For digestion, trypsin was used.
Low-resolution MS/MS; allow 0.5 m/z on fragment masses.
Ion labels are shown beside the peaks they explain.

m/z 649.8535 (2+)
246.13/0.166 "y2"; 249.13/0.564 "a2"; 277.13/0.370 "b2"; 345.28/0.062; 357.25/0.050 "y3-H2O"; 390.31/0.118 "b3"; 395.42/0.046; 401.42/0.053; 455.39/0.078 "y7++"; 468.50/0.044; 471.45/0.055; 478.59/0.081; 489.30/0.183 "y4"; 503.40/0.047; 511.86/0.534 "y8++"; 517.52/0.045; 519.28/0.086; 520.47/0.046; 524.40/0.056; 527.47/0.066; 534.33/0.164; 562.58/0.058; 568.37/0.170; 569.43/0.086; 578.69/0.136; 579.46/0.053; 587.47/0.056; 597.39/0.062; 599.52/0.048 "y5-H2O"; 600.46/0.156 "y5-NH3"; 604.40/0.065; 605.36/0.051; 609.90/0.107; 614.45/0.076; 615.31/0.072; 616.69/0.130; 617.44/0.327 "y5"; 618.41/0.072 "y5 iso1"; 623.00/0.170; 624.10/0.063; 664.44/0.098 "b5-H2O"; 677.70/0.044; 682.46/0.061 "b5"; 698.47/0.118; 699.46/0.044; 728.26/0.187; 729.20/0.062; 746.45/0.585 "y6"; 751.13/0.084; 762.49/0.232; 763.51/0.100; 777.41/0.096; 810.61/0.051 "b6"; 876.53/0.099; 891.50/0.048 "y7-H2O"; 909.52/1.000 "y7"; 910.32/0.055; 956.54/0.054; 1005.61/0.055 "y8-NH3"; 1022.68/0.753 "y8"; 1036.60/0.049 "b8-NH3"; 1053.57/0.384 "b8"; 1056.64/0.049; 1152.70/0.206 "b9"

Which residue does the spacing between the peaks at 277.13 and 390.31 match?
gap=113.18; residue=leucine or isoleucine (L/I); residue mass=113.08

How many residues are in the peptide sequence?
It contains 10 residues.

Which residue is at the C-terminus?
That is lysine (K).

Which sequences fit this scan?
YLLYEKNEVK
P(correct): 99%
Alternative assignments: -

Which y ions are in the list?
y2, y4, y5, y6, y7 and y8.